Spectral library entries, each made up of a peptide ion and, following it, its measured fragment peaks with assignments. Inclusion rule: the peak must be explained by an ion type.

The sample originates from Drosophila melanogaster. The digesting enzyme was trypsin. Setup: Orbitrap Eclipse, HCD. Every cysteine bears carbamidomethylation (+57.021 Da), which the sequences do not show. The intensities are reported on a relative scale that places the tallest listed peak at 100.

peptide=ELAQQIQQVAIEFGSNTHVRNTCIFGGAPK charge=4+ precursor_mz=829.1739
157.133 11 int(LA-CO)
185.128 8 int(LA)
200.103 21 int(AQ)
200.139 6 int(QV-CO)
214.155 9 int(QI-CO)
215.139 60 a2
225.123 11 b2-H2O
226.155 15 y2-H2O
228.134 8 int(QV)
239.113 11 int(TH)
242.150 18 int(QI)
243.134 31 b2
244.165 45 y2
257.125 23 int(QQ)
296.161 16 b3-H2O
299.172 6 int(QVA)
313.187 15 int(LAQ)
314.171 12 b3
315.203 6 y3
328.161 19 int(AQQ)
356.193 6 int(QQV)
370.209 19 int(QQI)
372.225 7 y4
424.218 17 b4-H2O
429.245 10 y5
441.245 14 int(LAQQ)
442.230 8 b4
498.268 8 int(QQIQ)
552.278 27 b5-H2O
570.288 20 b5
576.314 11 y6
651.344 7 y12-H2O²⁺
654.990 11 y18³⁺
665.361 15 b6-H2O
683.371 19 b6
698.004 7 y19³⁺
728.875 9 y13²⁺
735.703 7 y20³⁺
759.375 7 y21³⁺
779.404 10 y14²⁺
811.426 16 b7
836.421 8 y15²⁺
836.921 9 y15²⁺ iso1
879.936 14 y16²⁺
908.447 75 y17²⁺
921.476 10 b8-H2O
922.467 6 b8-NH3
939.487 27 b8
973.471 7 y18-NH3²⁺
981.980 91 y18²⁺
1020.544 6 b9-H2O
1021.534 8 b9-NH3
1037.498 12 y19-H2O²⁺
1037.996 17 y19-NH3²⁺
1046.503 100 y19²⁺
1103.045 68 y20²⁺
1109.591 16 b10
1130.059 15 y21-NH3²⁺
1138.563 94 y21²⁺
1188.098 35 y22²⁺
1243.613 6 y23-NH3²⁺
1252.125 19 y23²⁺
1307.638 8 y24-NH3²⁺
1316.155 11 y24²⁺
Match probability: 99%

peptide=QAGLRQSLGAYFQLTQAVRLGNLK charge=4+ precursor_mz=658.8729
172.108 11 a2
187.144 14 int(LT-CO)
215.139 12 int(LT)
228.134 10 int(NL)
276.135 26 int(FQ)
362.199 8 b7-H2O²⁺
362.692 12 b7-NH3²⁺
418.740 8 b8-H2O²⁺
447.252 10 b9-H2O²⁺
447.746 13 b9-NH3²⁺
482.770 21 b10-H2O²⁺
499.808 11 y9²⁺
544.345 10 y5
550.333 43 y10²⁺
564.302 32 b11-H2O²⁺
606.875 58 y11²⁺
637.835 13 b12-H2O²⁺
654.370 72 b6
654.620 92 prec-NH3⁴⁺
654.871 100 prec-NH3⁴⁺ iso1
661.898 12 y12-H2O²⁺
662.393 38 y12-NH3²⁺
670.904 59 y12²⁺
700.446 17 y6
701.865 29 b13-H2O²⁺
724.373 29 b7-NH3
741.402 8 b7
744.437 66 y13²⁺
758.407 10 b14-H2O²⁺
799.513 15 y7
811.794 20 y22³⁺
825.966 84 y14²⁺
835.472 8 y23³⁺
837.457 13 b8-NH3
854.482 8 b8
870.551 35 y8
889.997 26 y16²⁺
894.479 40 b9-NH3
911.503 9 b9
964.535 9 b10-H2O
965.515 67 b10-NH3
981.582 10 y9-NH3
982.544 25 b10
998.608 36 y9
1082.627 9 y10-NH3
1099.656 50 y10
1127.596 8 b11-H2O
1128.578 28 b11-NH3
1212.738 26 y11
Match probability: 99%